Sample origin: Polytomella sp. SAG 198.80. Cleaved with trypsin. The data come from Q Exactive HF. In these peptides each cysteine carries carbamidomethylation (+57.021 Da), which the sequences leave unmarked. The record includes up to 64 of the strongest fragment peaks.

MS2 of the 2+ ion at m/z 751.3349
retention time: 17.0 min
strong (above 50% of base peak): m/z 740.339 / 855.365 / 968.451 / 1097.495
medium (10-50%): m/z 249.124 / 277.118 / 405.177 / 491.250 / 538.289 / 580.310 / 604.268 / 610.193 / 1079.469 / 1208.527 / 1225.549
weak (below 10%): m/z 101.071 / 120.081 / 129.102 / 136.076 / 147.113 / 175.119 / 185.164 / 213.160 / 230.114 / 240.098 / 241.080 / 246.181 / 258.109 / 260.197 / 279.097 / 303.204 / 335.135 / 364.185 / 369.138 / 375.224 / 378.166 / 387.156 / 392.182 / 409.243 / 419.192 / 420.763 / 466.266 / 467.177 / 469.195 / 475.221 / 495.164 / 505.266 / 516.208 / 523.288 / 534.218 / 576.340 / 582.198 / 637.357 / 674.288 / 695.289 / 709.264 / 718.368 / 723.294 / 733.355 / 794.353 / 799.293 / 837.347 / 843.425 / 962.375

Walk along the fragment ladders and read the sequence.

From precursor m/z 751.3349 and charge 2+, the neutral mass comes to 1500.655 Da.

y series, reading in from the C-terminus, initial value water plus a proton (19.018):
y1 147.113: +128.095 = K
y2 246.181: +99.068 = V
y3 409.243: +163.062 = Y
y4 466.266: +57.023 = G
y5 523.288: +57.022 = G
y6 580.310: +57.022 = G
y7 740.339: +160.029 = C(+57.02)
y8 855.365: +115.026 = D
y9 968.451: +113.086 = L/I
y10 1097.495: +129.044 = E
y11 1225.549: +128.054 = Q
Taking the last y ion from MH+ leaves 276.11 = possibly E + F (order not shown)

From the N-terminus, the b series, with one proton (1.007) as its origin:
b2 277.118: +276.111 = possibly E + F (order not shown)
b3 405.177: +128.059 = Q
b4 534.218: +129.041 = E

Combined: [gap 276.111]QELDCGGGYVK. These steps give only the mass of each gap. Mass does not tell L from I, so L stands for either.

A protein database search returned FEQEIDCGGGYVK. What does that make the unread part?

FE accounts for the 276.111 gap (calc. 276.111).
The whole peptide comes to 1500.655 Da, against 1500.655 measured.

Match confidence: 99%
Fragment ions: [(147.113, "y1"), (246.181, "y2"), (409.243, "y3"), (466.266, "y4"), (523.288, "y5"), (580.310, "y6"), (740.339, "y7"), (855.365, "y8"), (968.451, "y9"), (1097.495, "y10"), (1225.549, "y11"), (277.118, "b2"), (405.177, "b3"), (534.218, "b4"), (129.102, "y1-H2O"), (1208.527, "y11-NH3"), (604.268, "y11-H2O++"), (516.208, "b4-H2O"), (249.124, "a2"), (230.114, "internal EQ-CO"), (240.098, "internal EQ-H2O"), (258.109, "internal EQ"), (335.135, "internal GGGY"), (101.071, "Imm-Q"), (120.081, "Imm-F"), (136.076, "Imm-Y")]